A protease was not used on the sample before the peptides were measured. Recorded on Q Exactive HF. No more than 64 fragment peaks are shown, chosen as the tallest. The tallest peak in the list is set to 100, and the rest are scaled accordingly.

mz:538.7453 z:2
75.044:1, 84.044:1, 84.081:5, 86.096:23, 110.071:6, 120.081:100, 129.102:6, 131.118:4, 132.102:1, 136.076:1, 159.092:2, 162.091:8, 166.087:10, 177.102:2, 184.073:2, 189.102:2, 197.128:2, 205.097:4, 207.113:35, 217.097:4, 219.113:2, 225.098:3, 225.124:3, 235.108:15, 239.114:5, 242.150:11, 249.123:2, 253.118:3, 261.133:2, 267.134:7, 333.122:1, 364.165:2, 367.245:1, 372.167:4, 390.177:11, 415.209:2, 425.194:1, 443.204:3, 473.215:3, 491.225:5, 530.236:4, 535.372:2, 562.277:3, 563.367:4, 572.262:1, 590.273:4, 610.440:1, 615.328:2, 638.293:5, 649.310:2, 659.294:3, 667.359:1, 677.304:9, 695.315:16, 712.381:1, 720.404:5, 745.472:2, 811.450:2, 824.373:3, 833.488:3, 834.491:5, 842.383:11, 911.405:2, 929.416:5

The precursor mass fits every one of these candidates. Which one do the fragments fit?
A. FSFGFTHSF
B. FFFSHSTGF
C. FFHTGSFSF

The answer is A.

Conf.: secure, 99%
Labelled peaks: y1 (166.087) | y2 (253.118) | y3 (390.177) | y4 (491.225) | y5 (638.293) | y6 (695.315) | y7 (842.383) | y8 (929.416) | b2 (235.108) | b7 (824.373) | b8 (911.405) | y3-H2O (372.167) | y4-H2O (473.215) | y6-H2O (677.304) | b2-H2O (217.097) | b3-H2O (364.165) | a2 (207.113) | precursor-NH3++ (530.236) | int. FG-CO (177.102) | int. FG (205.097) | int. HS (225.098) | int. TH (239.114) | int. FT (249.123) | int. GFTH (443.204) | Imm-H (110.071) | Imm-F (120.081)